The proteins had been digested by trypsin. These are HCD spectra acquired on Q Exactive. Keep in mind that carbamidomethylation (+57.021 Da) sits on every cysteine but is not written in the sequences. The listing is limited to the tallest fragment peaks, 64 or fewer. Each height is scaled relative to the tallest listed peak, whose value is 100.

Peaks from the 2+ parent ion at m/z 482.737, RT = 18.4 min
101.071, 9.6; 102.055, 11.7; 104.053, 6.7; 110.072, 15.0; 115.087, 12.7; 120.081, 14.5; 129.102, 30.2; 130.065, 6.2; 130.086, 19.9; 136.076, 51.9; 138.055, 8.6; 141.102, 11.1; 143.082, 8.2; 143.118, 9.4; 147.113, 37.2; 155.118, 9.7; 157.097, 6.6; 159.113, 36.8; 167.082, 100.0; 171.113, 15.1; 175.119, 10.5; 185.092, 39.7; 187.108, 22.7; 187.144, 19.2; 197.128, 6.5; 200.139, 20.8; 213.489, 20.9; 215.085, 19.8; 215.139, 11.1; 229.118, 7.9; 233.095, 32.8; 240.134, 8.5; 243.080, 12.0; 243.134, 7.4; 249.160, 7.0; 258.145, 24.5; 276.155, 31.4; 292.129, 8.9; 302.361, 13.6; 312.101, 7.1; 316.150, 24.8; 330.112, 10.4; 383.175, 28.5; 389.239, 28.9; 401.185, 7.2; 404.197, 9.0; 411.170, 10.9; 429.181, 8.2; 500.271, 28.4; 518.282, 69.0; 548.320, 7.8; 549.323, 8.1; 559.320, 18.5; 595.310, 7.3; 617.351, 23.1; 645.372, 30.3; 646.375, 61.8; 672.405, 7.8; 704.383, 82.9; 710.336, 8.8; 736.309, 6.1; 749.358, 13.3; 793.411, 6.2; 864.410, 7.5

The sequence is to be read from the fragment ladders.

The uncharged mass of the precursor at m/z 482.737 (2+) is 963.459 Da.

From a start of water plus a proton (19.018), the y ions read from the C-terminal end:
y1 147.113: +128.095 = K
y2 276.155: +129.042 = E
y3 389.239: +113.084 = L/I
y4 518.282: +129.043 = E
y5 617.351: +99.069 = V
y6 704.383: +87.032 = S
What remains between the final y ion and the whole peptide (MH+)? 260.08 = maybe E + M; order not shown

Partial sequence: [260.08 Da]SVELEK. Any L could be I.

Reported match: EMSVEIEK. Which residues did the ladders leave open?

EM weighs 260.083, for the gap of 260.08.
The peptide's calculated mass is 963.458 Da.

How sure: 99%
Peak identities: 147.113 -> y1, 276.155 -> y2, 389.239 -> y3, 518.282 -> y4, 617.351 -> y5, 704.383 -> y6, 129.102 -> y1-18, 130.086 -> y1-17, 258.145 -> y2-18, 500.271 -> y4-18, 243.080 -> b2-18, 330.112 -> b3-18, 429.181 -> b4-18, 102.055 -> a1, 233.095 -> a2, 316.150 -> internal SVE, 104.053 -> imm M